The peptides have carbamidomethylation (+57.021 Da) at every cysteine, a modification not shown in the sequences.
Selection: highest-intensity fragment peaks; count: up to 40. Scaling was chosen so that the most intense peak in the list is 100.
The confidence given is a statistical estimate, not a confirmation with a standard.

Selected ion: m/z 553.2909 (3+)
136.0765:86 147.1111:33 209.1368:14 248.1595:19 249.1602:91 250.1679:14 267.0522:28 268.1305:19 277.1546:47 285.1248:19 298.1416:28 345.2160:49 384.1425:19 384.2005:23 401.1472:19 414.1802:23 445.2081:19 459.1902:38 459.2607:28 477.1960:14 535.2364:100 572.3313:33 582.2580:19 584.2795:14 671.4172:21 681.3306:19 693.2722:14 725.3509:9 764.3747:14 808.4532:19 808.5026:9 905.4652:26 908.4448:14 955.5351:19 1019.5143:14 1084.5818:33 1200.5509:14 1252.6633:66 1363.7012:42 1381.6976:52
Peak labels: 147.1111 (y1), 248.1595 (y2), 345.2160 (y3), 459.2607 (y4), 572.3313 (y5), 671.4172 (y6), 808.4532 (y7), 955.5351 (y8), 1084.5818 (y9), 1252.6633 (y11), 1381.6976 (y12), 277.1546 (b2), 1363.7012 (y12-H2O), 764.3747 (y13-NH3(2+)), 249.1602 (a2), 298.1416 (int EPA), 384.2005 (int FHV), 445.2081 (int PAEF), 681.3306 (int PAEFHV), 136.0765 (immonium Y)
Best hit: LYEPAEFHVINPTK (firm)
PTMs: none; Monoisotopic mass: 1656.8512 Da; Precursor mass error: -0.2 ppm; Explained intensity: 63%; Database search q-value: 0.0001; Order taken from the database: L1-Y2, P4-A5

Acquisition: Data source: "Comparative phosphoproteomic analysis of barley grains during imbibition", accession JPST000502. Conditions of this sample: organism: Hordeum vulgare; strain: Golden Promise; material: embryo; extract: phosphopeptide enrichment (HAMMOC, titania). The proteins were cleaved with trypsin. Analysis was carried out on TripleTOF 5600.